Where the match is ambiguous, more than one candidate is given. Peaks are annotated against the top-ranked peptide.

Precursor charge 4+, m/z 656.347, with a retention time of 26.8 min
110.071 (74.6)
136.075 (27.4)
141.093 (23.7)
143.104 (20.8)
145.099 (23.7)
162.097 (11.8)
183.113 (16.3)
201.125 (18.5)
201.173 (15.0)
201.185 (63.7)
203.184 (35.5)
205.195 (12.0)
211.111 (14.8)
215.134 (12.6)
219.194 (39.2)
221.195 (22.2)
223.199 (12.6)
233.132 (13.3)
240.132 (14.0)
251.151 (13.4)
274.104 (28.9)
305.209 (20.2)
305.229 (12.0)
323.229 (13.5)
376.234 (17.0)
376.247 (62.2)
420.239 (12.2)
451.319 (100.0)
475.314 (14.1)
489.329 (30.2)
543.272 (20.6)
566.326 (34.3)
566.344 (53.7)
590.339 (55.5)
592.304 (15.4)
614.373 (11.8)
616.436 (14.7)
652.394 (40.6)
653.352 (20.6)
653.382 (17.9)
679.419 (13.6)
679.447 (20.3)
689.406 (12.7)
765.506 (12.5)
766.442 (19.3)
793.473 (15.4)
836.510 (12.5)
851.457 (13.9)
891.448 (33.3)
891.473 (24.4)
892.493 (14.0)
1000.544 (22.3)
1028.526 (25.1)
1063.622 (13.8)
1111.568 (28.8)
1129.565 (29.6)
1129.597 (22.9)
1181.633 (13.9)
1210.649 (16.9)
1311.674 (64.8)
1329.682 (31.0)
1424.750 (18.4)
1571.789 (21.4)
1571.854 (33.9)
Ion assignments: 451.32 -> y1 +K[+304.2054]; 566.34 -> y2 +D; 679.42 -> y3 +L; 851.46 -> y5 +GD; 376.25 -> b1 +[+304.2054]-A; 475.31 -> b2 +V; 590.34 -> b3 +D; 689.41 -> b4 +V; 891.47 -> b6 +SD; 1028.53 -> b7 +H; 1129.57 -> b8 +T; 1329.68 -> b10 +VT; 1571.79 -> b12 +LE; 1111.57 -> b8-H2O; 1210.65 -> b9-H2O; 1311.67 -> b10-H2O; 1424.75 -> b11-H2O; 110.07 -> immonium H; 305.21 -> tag ion
Top hit: [+304.2054]-AVDVSDHTVTLEVTGDLDK[+304.2054] (prob. 99%)
Mods: an iTRAQ 8-plex tag on the N-terminus and an iTRAQ 8-plex tag on K19
Chemical formula: C99[13C]14H188N28[15N]2O40
Monoisotopic mass: 2621.4009 Da
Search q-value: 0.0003
Measured neutral mass: 2621.359 Da
Order not shown by the fragments: S5-D6, V9-T10, L11-E12, V13-T14, G15-D16

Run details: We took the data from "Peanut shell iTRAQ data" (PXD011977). organism=Arachis hypogaea. Recorded for this sample: run type: fraction series; material: shell; extract: high-pH reversed-phase peptide fraction; itraq channels: mixed treatment conditions. Proteins were proteolysed with trypsin. Run on TripleTOF 5600.